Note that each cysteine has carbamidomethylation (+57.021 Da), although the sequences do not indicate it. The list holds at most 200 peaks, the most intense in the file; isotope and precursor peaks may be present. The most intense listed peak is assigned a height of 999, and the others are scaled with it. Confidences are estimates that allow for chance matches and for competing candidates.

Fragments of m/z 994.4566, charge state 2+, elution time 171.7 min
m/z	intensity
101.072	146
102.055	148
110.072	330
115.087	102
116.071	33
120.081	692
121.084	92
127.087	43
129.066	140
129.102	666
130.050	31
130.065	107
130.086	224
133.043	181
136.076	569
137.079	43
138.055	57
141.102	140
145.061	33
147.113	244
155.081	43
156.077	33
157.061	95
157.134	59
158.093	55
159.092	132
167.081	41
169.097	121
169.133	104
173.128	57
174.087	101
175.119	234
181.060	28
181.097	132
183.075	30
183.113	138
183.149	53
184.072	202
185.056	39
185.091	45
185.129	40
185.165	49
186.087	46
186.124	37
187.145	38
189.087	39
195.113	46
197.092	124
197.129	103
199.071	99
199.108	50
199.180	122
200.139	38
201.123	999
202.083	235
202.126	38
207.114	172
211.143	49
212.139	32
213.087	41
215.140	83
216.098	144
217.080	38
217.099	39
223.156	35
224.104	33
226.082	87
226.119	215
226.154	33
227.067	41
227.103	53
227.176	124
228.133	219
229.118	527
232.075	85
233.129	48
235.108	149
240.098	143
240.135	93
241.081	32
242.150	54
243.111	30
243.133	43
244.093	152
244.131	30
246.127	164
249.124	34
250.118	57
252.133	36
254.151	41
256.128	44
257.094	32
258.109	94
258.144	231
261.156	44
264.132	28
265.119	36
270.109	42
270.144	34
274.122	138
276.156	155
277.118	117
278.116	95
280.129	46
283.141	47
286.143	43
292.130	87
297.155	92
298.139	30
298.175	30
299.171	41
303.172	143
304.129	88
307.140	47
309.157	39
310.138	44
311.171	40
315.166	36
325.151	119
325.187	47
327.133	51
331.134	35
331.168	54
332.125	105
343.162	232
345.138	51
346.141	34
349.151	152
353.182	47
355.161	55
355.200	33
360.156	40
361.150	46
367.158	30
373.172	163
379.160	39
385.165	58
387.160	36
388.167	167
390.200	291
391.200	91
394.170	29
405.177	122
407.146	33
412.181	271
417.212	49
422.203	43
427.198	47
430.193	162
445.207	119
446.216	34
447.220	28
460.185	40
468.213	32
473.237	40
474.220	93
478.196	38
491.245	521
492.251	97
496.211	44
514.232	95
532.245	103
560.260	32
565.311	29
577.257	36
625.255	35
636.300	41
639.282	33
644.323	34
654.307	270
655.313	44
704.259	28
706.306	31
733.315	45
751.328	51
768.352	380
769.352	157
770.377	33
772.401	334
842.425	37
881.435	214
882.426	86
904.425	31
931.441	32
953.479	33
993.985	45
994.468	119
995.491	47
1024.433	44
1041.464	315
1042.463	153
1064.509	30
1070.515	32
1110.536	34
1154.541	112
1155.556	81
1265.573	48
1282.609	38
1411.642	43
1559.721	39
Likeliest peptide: EVNSFEQLCINYTNEK
Confidence: very high, 99%
Theoretical neutral mass: 1986.8993 Da
Share of listed intensity explained: 60%
Bond coverage: 14 of 15
Organism: Homo sapiens
Marked peaks: 147.11 [y(1)+], 276.16 [y(2)+], 390.20 [y(3)+], 491.25 [y(4)+], 654.31 [y(5)+], 768.35 [y(6)+], 881.44 [y(7)+], 1041.46 [y(8)+], 1154.54 [y(9)+], 1282.61 [y(10)+], 1411.64 [y(11)+], 229.12 [b(2)+], 343.16 [b(3)+], 430.19 [b(4)+], 577.26 [b(5)+], 706.31 [b(6)+], 129.10 [y(1)-H2O+], 130.09 [y(1)-NH3+], 258.14 [y(2)-H2O+], 373.17 [y(3)-NH3+], 473.24 [y(4)-H2O+], 474.22 [y(4)-NH3+], 636.30 [y(5)-H2O+], 751.33 [y(6)-NH3+], 1024.43 [y(8)-NH3+], 1265.57 [y(10)-NH3+], 325.15 [b(3)-H2O+], 412.18 [b(4)-H2O+], 102.06 [a(1)+], 201.12 [a(2)+], 315.17 [a(3)+], 174.09 [int(NS-CO)], 184.07 [int(NS-H2O)], 200.14 [int(IN-CO)], 202.08 [int(NS)], 207.11 [int(SF-CO)], 216.10 [int(TN)], 217.10 [int(SF-H2O)], 226.08 [int(NE-H2O)], 228.13 [int(IN)], 235.11 [int(SF)], 240.10 [int(EQ-H2O)], 242.15 [int(QL)], 244.09 [int(NE)], 246.13 [int(LC-CO)], 249.12 [int(FE-CO)], 250.12 [int(NY-CO)], 258.11 [int(EQ)], 265.12 [int(YT)], 274.12 [int(LC)], 277.12 [int(FE)], 278.12 [int(NY)], 345.14 [int(TNE)], 349.15 [int(NSF)], 361.15 [int(NYT-H2O)], 379.16 [int(NYT)], 388.17 [int(CIN)], 391.20 [int(INY)], 405.18 [int(FEQ)], 478.20 [int(NSFE)], 101.07 [imm Q], 120.08 [imm F], 133.04 [imm C(cam)], 136.08 [imm Y], 121.08 [imm F iso1], 137.08 [imm Y iso1], 202.13 [a(2)+ iso1], 492.25 [y(4)+ iso1], 655.31 [y(5)+ iso1], 769.35 [y(6)+ iso1], 1042.46 [y(8)+ iso1]

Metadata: The sample was prepared from Homo sapiens. Sample details: material: primary fibroblasts; treatment: interleukin 1-beta; extract: cytoplasmic fraction; method: Q Exactive, data-dependent, label-free. The spectra were recorded with HCD fragmentation.